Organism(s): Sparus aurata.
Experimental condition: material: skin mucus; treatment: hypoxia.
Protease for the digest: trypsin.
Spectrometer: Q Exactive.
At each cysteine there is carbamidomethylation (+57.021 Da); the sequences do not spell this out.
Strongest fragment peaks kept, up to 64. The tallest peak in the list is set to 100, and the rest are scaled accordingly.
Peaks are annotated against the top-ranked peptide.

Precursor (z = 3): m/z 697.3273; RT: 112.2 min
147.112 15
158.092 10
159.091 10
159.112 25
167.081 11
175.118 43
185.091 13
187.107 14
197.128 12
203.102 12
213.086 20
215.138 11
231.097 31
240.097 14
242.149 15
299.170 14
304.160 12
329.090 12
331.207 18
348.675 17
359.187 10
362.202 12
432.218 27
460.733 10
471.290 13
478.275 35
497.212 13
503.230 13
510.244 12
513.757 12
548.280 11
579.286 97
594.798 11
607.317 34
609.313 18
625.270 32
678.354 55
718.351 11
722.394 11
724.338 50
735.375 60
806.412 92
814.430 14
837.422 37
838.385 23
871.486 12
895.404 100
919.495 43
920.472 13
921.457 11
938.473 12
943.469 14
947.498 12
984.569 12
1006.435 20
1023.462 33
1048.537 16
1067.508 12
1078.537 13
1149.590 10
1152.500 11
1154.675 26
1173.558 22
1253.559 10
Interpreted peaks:
158.09 y1-NH3
175.12 y1
185.09 a2
197.13 int LT-H2O
203.10 int TE-CO
213.09 b2
215.14 int LT
231.10 int TE
304.16 y2
432.22 y3
460.73 b8-H2O²⁺
497.21 b4
503.23 y8-H2O²⁺
510.24 int PFHQ
579.29 y4
609.31 int PFHQV
625.27 b5
678.35 y5
722.39 int PFHQVL
724.34 b6
837.42 b7
838.39 y6
895.40 y7
938.47 b8
1006.44 y8-NH3
1023.46 y8
1067.51 b9
1152.50 y9
1253.56 y10
Putative peptide: DPFHQVLTEQGCVFQER, probability 0.99
Elemental formula: C91H136N26O29S; Error: -4.1 ppm; Bonds covered: 14 of 16; Protein: Sarcosine dehydrogenase, mitochondrial (SARDH, A0A671X3W7); Position in protein: 488-504; Protein's organism: Sparus aurata
Another precursor seems to contribute: LGKVDATEETELAQEFGVR/3 at m/z 698.02, with y3 331.21, y4 478.28, y5 607.32, y6 735.38, y7 806.41, b8 814.43, y8 919.50, b9 943.47, y9 1048.54, y10 1149.59, b11 1173.56